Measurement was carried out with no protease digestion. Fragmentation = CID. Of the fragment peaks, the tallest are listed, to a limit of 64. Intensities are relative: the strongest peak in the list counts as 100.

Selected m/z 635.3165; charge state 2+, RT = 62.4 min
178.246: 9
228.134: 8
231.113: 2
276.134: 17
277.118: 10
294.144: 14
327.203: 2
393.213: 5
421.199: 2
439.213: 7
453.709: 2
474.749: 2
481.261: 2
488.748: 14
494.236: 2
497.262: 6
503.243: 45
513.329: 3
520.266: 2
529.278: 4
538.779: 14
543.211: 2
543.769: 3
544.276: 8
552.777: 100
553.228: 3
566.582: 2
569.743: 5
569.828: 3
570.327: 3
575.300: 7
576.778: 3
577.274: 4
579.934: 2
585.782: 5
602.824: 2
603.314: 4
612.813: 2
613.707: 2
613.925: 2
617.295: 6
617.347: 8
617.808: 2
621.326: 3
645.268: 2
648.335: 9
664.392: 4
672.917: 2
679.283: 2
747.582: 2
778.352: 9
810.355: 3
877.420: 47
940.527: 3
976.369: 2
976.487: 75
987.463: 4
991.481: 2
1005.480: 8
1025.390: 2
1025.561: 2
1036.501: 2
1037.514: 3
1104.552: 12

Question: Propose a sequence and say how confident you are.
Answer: VPWHEEVVQF
Confidence: near certain

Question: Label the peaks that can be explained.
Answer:
b9++: 552.777
b8: 976.487
b7: 877.420
y2-H2O: 276.134
b8++: 488.748
y2: 294.144
b9: 1104.552
y2-NH3: 277.118
b6: 778.352
internal-VQ: 228.134
b7++: 439.213
y9++: 585.782
y3: 393.213
y9-NH3++: 577.274
y5-H2O: 603.314
y9-H2O++: 576.778
b9-H2O++: 543.769
y5: 621.326
internal-PWH: 421.199
internal-PWHEE: 679.283
b4: 520.266
internal-VVQ: 327.203

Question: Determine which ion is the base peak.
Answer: Assignment for m/z 552.777: b9++, i.e. the first 9 residues (VPWHEEVVQ), charge 2+.

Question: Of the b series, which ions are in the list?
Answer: b4, b6, b7, b8 and b9.